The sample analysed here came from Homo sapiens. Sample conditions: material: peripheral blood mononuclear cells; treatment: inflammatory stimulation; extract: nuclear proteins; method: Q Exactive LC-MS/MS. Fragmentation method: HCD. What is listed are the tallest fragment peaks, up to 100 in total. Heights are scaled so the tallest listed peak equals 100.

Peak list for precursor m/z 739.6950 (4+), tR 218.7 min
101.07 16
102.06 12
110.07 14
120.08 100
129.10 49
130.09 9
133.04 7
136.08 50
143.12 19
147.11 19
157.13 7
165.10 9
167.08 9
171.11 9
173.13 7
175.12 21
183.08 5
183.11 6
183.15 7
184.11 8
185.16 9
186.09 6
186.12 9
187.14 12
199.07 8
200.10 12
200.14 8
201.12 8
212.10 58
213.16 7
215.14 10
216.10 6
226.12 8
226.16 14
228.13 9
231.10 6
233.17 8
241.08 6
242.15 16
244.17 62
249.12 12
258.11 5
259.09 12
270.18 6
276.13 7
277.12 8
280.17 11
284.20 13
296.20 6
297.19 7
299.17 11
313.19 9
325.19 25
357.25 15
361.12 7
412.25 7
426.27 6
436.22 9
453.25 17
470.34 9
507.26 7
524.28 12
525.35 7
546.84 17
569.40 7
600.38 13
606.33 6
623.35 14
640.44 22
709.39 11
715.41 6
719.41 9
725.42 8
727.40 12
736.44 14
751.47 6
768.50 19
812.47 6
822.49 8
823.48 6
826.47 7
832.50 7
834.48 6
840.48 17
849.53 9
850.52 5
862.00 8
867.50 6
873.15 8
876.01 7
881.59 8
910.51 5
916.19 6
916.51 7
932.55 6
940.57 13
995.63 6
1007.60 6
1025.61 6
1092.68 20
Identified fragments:
101.07 Imm-Q
102.06 a(1)
129.10 y(1)-H2O
130.09 y(1)-NH3
147.11 y(1)
226.16 y(2)-H2O
231.10 a(2)
241.08 b(2)-H2O
244.17 y(2)
259.09 b(2)
270.18 int GVL
284.20 int LLG
299.17 int QAV
313.19 int IAQ
325.19 int LPN
357.25 y(3)
453.25 int PNIQ
470.34 y(4)
524.28 int PNIQA
546.84 y(10)²⁺
569.40 y(5)
623.35 int PNIQAV
640.44 y(6)
709.39 b(6)-H2O
727.40 b(6)
751.47 y(7)-NH3
768.50 y(7)
826.47 b(16)²⁺
840.48 b(7)
867.50 b(17)-NH3²⁺
876.01 b(17)²⁺
881.59 y(8)
932.55 b(18)²⁺
995.63 y(9)
1007.60 b(9)-H2O
1025.61 b(9)
1092.68 y(10)
Peptide: EELNKLLGKVTIAQGGVLPNIQAVLLPK
Estimated confidence: 99%
Mods: none
Chemical formula: C135H235N35O38
Theoretical neutral mass: 2954.7532 Da
Bonds covered: 16 of 27